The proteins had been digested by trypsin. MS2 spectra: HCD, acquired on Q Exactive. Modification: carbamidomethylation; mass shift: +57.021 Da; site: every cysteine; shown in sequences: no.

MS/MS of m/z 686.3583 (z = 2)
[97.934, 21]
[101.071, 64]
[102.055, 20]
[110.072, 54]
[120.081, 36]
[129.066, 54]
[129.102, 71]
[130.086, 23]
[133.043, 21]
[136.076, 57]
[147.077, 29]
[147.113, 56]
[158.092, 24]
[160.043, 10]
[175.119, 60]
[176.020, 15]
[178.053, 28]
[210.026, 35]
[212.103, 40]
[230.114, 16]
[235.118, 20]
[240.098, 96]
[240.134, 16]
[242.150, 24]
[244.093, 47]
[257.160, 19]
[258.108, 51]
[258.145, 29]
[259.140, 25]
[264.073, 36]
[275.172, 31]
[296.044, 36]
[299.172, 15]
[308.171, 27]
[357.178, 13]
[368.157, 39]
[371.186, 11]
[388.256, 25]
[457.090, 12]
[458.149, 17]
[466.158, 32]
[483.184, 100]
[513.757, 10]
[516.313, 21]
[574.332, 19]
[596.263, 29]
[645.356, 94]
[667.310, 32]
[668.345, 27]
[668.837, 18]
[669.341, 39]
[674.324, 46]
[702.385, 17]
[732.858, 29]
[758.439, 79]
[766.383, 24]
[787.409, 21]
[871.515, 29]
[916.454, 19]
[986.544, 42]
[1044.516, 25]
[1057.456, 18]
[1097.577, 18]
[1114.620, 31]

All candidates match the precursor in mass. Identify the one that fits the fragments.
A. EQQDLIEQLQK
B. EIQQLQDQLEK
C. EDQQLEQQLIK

A

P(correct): 0.99
Annotated peaks:
147.113 y1
275.172 y2
388.256 y3
516.313 y4
645.356 y5
758.439 y6
871.515 y7
986.544 y8
1114.620 y9
258.108 b2
129.102 y1-H2O
130.086 y1-NH3
257.160 y2-H2O
258.145 y2-NH3
1097.577 y9-NH3
240.098 b2-H2O
368.157 b3-H2O
483.184 b4-H2O
596.263 b5-H2O
102.055 a1
230.114 a2
357.178 internal QDL
101.071 imm(Q)